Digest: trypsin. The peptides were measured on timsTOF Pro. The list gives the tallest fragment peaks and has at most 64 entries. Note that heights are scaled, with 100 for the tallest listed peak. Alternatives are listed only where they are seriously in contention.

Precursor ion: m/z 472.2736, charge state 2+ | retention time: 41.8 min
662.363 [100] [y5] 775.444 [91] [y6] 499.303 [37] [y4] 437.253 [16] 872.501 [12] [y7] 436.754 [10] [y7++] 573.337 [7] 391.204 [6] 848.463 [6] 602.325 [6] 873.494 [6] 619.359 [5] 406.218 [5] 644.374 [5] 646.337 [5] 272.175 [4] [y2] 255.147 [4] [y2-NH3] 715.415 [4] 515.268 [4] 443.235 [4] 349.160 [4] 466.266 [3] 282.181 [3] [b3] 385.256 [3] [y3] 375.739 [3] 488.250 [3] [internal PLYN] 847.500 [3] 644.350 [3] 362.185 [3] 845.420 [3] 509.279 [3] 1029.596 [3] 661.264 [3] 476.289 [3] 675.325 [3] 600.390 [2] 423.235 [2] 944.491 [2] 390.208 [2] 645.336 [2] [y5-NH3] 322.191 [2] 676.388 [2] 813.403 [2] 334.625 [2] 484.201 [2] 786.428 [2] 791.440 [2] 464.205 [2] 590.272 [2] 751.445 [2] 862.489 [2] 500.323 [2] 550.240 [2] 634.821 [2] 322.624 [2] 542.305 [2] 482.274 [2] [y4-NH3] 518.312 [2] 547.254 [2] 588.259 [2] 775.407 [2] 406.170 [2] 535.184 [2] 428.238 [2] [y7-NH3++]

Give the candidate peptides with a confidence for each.
APLYNLPR, confident